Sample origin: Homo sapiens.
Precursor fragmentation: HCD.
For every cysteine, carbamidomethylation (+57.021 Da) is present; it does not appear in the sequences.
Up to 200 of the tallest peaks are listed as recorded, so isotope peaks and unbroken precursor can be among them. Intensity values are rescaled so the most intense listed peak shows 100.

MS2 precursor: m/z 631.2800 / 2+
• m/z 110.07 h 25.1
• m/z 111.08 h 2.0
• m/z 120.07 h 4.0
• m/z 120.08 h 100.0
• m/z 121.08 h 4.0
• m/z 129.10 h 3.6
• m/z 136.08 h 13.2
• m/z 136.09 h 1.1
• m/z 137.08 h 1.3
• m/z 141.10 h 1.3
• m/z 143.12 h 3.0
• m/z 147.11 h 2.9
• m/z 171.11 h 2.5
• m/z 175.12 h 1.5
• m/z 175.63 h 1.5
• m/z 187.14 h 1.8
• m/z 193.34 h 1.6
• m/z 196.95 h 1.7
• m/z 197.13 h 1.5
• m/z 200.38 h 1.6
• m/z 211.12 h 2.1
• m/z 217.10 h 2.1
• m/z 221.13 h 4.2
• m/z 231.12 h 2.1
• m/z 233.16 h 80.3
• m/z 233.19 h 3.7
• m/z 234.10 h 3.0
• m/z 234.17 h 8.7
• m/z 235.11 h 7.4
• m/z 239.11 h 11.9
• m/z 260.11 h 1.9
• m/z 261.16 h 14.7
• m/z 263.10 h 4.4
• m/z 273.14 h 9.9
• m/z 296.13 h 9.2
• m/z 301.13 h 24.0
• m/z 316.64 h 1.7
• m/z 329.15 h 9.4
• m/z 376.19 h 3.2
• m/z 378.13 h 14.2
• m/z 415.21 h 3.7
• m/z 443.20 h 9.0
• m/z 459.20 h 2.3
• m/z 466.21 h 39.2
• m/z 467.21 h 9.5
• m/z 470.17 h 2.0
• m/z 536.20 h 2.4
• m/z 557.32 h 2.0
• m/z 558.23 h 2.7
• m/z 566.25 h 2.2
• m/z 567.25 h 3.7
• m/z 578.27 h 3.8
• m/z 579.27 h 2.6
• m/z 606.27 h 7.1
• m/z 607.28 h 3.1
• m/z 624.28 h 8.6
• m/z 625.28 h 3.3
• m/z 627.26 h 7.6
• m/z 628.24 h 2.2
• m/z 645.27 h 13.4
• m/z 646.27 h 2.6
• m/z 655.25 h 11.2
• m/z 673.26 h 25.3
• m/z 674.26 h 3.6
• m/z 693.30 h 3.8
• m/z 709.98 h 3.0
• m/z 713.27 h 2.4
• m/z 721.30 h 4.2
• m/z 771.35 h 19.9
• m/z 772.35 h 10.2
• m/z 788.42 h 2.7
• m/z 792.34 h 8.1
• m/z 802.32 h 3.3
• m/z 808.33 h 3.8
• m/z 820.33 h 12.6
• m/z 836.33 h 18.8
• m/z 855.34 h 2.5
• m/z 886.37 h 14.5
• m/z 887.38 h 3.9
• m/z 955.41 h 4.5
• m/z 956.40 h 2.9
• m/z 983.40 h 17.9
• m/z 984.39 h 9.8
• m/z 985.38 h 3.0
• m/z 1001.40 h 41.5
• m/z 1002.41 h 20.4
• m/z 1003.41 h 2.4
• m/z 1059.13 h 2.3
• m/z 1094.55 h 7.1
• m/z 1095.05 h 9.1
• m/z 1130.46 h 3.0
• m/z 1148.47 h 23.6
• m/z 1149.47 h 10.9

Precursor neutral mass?
1260.545 Da, obtained as 2 × (m/z − 1.00728).

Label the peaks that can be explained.
y2 (329.15) | y3 (466.21) | y4 (567.25) | y5 (624.28) | y6 (771.35) | y7 (886.37) | y8 (1001.40) | y9 (1148.47) | b2 (261.16) | b3 (376.19) | y5-H2O (606.27) | y8-H2O (983.40) | y9-H2O (1130.46) | a2 (233.16) | int(TH-CO) (211.12) | int(FD-CO) (235.11) | int(TH) (239.11) | int(FD) (263.10) | int(HY-CO) (273.14) | int(GTH) (296.13) | int(HY) (301.13) | int(FDD) (378.13) | int(FGTH) (443.20) | int(GTHY) (459.20) | imm. H (110.07) | imm. F (120.08) | imm. Y (136.08) | imm. H isotope (111.08) | imm. F isotope (121.08) | imm. Y isotope (137.08) | a2 isotope (234.17) | y3 isotope (467.21) | y5-H2O isotope (607.28) | y5 isotope (625.28) | y6 isotope (772.35) | y7 isotope (887.38) | y8-H2O isotope (984.39) | y8 isotope (1002.41) | y8 2nd isotope (1003.41) | y9 isotope (1149.47)

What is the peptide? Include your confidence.
IFDDFGTHYF - near certain

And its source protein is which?
Complement component C6 (C6, P13671), residues 357 to 366.

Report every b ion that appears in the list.
b2 and b3.